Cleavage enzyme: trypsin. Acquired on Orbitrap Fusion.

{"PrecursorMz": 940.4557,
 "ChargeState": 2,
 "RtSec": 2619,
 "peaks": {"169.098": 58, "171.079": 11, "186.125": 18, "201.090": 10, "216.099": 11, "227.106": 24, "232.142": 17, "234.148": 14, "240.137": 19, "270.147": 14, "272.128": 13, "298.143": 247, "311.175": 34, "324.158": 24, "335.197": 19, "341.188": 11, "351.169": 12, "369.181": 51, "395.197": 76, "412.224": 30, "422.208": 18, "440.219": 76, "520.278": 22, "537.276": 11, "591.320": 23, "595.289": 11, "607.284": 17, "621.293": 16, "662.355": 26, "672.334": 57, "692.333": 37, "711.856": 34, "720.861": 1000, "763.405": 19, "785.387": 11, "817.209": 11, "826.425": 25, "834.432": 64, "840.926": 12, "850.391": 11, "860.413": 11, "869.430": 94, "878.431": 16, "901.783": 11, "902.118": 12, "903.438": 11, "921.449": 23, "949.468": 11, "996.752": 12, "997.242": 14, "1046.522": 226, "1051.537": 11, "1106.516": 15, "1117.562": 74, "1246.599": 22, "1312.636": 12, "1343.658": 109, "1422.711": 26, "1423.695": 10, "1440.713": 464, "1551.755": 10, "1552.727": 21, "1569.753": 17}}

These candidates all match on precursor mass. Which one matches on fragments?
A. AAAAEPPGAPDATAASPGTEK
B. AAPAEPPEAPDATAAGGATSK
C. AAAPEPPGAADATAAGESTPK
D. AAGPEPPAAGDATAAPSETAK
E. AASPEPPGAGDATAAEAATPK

The answer is B.

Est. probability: 99%
Interpreted peaks: 720.861 y16++, 1440.713 y16, 298.143 internal-PAE, 1046.522 y12, 1343.658 y15, 869.430 y19++, 440.219 b5, 395.197 internal-PAEP, 1117.562 y13, 169.098 internal-AP, 672.334 y15++, 369.181 internal-APAE, 711.856 y16-H2O++, 311.175 b4, 412.224 a5, 1422.711 y16-H2O, 662.355 y8, 324.158 internal-EPP, 227.106 internal-EP, 591.320 y7, 1246.599 y14, 520.278 y6, 1552.727 y17-NH3, 240.137 b3, 763.405 y9, 335.197 y3, 422.208 b5-H2O, 1569.753 y17, 607.284 internal-PPEAPD, 621.293 internal-PAEPPE, 234.148 y2, 785.387 y17++, 537.276 b6, 949.468 y11, 201.090 internal-AE, 1423.695 y16-NH3, 1551.755 y17-H2O